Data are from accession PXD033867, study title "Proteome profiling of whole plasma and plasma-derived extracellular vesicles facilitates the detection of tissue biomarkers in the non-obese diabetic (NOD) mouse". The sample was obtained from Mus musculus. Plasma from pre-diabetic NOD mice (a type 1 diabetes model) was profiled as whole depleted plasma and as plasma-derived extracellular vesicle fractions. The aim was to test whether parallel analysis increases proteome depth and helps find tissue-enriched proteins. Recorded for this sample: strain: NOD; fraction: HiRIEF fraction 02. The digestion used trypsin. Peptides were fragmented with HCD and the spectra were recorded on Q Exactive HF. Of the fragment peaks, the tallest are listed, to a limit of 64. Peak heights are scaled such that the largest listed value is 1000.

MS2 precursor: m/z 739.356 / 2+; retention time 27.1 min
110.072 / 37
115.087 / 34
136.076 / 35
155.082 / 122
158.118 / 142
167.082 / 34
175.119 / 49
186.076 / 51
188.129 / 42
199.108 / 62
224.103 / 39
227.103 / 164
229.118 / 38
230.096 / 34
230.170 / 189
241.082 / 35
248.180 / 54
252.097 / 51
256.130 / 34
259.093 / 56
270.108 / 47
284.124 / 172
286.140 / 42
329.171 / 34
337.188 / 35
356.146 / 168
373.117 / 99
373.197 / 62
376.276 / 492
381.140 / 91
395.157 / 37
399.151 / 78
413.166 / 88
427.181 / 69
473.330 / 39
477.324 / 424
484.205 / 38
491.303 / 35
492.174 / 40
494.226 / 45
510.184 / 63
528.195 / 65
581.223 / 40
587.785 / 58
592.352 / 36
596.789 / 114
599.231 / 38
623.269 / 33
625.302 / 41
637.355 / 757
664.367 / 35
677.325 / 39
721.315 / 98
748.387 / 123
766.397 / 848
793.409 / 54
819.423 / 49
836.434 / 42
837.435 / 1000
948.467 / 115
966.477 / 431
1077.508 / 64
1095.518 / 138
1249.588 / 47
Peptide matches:
1) LDGPEEAEC[Carbamidomethyl]TK[TMT6plex] 99%
Calculated mass: 1476.6969 Da
Share of listed intensity explained: 79%
Bonds covered: 9 of 10
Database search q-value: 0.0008
Marked peaks:
155.082,int(GP)
199.108,int(PE-CO)
227.103,int(PE)
229.118,b2
230.170,whole tag
241.082,int(EE-H2O)
259.093,int(EE)
270.108,int(DGP)
284.124,int(GPE)
286.140,b3
356.146,int(PEE)
376.276,y1
399.151,int(DGPE)
413.166,int(GPEE)
427.181,int(PEEA)
477.324,y2
494.226,b5-H2O
587.785,y8-H2O²⁺
596.789,y8²⁺
623.269,b6-H2O
625.302,y9²⁺
637.355,y3
748.387,y4-H2O
766.397,y4
819.423,y5-H2O
837.435,y5
948.467,y6-H2O
966.477,y6
1077.508,y7-H2O
1095.518,y7
1249.588,y9